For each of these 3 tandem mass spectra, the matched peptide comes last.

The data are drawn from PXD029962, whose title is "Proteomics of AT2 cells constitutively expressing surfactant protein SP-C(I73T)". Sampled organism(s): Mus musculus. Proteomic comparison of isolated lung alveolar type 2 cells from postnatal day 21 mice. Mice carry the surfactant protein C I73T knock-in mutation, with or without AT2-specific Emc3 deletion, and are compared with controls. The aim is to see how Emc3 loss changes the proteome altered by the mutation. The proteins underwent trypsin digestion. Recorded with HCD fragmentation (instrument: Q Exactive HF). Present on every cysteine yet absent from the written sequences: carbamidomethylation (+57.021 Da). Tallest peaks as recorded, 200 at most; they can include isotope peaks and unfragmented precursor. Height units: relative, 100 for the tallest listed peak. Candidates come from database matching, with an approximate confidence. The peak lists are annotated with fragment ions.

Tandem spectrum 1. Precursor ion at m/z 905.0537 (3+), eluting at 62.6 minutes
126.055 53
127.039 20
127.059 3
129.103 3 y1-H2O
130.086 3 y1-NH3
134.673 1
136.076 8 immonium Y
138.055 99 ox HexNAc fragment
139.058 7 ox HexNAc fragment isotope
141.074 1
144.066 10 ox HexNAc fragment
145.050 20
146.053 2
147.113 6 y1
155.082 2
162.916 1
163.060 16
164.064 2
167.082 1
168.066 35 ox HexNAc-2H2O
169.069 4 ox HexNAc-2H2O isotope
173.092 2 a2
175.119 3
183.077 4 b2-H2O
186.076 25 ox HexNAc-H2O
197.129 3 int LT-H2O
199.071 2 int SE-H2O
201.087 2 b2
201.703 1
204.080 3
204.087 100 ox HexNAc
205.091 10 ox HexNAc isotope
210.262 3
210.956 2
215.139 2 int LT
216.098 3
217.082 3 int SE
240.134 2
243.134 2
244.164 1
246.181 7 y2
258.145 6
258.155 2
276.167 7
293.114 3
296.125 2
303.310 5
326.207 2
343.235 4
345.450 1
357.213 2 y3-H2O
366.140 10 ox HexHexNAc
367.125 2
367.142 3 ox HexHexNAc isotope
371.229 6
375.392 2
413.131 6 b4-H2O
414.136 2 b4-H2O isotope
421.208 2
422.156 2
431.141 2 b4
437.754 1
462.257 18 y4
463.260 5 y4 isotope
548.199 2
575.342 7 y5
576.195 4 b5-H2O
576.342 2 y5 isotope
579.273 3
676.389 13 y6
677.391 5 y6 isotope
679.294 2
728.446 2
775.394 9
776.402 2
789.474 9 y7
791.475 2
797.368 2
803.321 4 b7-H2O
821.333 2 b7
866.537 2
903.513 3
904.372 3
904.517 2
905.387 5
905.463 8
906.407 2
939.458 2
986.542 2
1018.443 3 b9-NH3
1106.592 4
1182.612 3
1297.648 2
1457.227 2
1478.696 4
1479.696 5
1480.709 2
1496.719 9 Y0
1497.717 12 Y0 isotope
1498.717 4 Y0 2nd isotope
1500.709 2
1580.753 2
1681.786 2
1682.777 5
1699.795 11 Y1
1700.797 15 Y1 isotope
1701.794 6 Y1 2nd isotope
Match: EADDYN[Glycan:HexNAc2Hex5]LTISEVK [90%]
Modified residues: an N-glycan of composition HexNAc2Hex5 on N6
Calculated mass: 2712.1271 Da
Backbone bonds with an ion: 8 of 12
Residues whose order the peaks leave open: E1-A2, Y5-N6, S10-E11

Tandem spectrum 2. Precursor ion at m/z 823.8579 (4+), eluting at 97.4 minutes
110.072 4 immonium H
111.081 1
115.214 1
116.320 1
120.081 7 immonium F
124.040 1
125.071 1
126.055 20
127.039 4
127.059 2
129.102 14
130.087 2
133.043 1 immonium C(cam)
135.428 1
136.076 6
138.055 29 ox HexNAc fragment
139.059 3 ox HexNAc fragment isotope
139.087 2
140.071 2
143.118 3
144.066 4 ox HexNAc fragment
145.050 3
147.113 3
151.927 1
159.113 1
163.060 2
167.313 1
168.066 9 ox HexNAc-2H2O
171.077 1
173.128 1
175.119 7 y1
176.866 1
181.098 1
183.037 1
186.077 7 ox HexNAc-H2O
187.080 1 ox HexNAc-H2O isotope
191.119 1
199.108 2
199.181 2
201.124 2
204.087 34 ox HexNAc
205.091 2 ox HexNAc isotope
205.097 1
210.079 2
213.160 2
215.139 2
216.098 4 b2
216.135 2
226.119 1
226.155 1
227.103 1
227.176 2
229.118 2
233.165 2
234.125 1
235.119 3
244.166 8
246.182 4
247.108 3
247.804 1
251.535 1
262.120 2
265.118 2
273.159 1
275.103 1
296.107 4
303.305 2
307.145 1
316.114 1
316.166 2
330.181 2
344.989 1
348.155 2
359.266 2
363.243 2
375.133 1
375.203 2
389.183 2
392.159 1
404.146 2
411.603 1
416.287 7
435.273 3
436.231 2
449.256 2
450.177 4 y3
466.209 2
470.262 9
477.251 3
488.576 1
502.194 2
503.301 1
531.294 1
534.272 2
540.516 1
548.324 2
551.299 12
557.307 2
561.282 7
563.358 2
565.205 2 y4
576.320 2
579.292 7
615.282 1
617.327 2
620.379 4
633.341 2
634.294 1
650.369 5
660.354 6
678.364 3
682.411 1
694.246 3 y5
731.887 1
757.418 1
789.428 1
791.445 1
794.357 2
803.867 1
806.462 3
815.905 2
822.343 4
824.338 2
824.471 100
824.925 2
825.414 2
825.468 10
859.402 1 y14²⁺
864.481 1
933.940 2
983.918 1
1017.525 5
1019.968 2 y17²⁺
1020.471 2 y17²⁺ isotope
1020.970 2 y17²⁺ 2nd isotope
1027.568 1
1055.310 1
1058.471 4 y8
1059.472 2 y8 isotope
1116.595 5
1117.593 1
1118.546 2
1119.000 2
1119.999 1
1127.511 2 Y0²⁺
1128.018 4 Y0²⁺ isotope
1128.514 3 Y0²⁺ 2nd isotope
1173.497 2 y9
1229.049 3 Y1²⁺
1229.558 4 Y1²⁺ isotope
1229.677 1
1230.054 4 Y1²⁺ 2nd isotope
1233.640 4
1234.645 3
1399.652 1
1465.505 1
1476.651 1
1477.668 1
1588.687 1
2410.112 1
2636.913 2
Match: TNSSFIQGFVDHVKEDCDR with an N-glycan of about 1038 Da, composition not settled [90%]

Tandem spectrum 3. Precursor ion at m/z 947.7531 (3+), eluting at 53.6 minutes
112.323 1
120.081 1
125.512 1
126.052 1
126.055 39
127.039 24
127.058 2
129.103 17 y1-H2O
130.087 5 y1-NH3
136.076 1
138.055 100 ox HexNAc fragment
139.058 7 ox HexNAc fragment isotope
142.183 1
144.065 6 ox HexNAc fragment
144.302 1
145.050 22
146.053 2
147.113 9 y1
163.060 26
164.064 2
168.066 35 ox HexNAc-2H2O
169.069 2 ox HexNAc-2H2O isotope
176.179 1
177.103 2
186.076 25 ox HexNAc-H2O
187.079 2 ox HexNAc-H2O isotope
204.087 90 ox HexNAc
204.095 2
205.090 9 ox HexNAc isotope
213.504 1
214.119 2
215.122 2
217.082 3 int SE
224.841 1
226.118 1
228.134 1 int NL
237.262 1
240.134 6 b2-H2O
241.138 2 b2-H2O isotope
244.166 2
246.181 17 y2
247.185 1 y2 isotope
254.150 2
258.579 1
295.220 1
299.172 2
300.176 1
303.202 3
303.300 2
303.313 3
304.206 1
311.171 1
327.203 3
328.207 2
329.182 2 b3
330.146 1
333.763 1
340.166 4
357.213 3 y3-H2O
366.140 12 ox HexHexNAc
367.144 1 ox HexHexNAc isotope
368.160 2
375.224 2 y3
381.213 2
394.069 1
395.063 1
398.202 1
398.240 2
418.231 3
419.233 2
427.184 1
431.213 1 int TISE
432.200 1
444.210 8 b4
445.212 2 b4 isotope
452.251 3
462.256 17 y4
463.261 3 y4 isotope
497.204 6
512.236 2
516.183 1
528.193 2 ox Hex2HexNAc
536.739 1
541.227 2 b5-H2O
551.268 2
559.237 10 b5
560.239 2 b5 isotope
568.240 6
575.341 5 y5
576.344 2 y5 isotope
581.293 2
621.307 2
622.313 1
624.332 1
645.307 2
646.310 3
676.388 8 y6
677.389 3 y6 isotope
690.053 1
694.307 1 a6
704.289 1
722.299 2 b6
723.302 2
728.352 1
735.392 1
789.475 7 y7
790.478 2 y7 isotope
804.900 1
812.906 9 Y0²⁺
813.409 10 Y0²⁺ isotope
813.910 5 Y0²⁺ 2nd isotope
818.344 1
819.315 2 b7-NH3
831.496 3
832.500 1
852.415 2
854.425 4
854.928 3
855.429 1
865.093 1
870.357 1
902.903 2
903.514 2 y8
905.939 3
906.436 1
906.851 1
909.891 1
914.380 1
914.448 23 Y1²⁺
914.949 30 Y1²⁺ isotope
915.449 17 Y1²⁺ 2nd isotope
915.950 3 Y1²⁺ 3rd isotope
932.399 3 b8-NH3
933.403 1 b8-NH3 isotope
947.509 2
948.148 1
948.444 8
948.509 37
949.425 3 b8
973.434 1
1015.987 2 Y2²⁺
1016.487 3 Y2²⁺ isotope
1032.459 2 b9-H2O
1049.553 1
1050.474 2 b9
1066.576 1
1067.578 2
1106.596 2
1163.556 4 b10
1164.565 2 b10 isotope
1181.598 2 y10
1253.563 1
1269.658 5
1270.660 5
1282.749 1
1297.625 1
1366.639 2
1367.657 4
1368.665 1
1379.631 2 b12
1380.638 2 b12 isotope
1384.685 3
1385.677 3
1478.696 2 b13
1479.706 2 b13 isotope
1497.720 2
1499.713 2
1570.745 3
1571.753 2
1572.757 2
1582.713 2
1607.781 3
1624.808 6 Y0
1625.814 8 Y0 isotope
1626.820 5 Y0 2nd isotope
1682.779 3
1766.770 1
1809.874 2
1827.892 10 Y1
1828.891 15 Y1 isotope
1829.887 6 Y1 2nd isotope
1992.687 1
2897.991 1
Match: KEADDYN[Glycan:HexNAc2Hex5]LTISEVK [90%]
Modified residues: an N-glycan of composition HexNAc2Hex5 on N7
Calculated mass: 2840.2220 Da
Backbone bonds with an ion: 11 of 13
Residues whose order the peaks leave open: K1-A3